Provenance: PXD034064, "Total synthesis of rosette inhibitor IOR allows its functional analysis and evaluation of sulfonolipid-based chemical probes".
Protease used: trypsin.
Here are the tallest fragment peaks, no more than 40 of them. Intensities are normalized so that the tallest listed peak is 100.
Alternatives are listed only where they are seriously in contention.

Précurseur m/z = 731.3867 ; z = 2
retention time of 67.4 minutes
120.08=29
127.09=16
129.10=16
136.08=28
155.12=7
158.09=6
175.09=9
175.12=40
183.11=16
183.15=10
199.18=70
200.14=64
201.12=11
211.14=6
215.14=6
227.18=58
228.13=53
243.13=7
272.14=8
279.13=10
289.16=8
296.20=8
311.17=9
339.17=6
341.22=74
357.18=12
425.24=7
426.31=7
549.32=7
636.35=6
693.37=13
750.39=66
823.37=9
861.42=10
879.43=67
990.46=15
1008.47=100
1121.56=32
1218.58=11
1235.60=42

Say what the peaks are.
120.08 -> imm. F, 158.09 -> y1-NH3+, 175.12 -> y1+, 199.18 -> a2+, 200.14 -> int. LN-CO, 215.14 -> int. IE-CO, 227.18 -> b2+, 228.13 -> int. LN, 243.13 -> int. IE, 272.14 -> y2-NH3+, 289.16 -> y2+, 339.17 -> int. NIE-H2O, 341.22 -> b3+, 357.18 -> int. NIE, 549.32 -> y4+, 636.35 -> y5+, 693.37 -> y6+, 750.39 -> y7+, 861.42 -> y8-H2O+, 879.43 -> y8+, 990.46 -> y9-H2O+, 1008.47 -> y9+, 1121.56 -> y10+, 1218.58 -> y11-NH3+, 1235.60 -> y11+

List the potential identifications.
1. ILNIEEGGSFLNR (confidence 99%)

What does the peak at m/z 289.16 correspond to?
The ion y2+ gives the peak at m/z 289.16; it corresponds to the last 2 residues (NR), charge 1+.

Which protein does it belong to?
dynamin GTPase (PTSG_06130, F2UC13, Salpingoeca rosetta), residues 543 to 555.

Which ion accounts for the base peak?
What appears at m/z 1008.47 is y9+, namely the last 9 residues (EEGGSFLNR), charge 1+.

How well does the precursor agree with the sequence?
Calculated m/z 731.3884 implies an error of -2.4 ppm.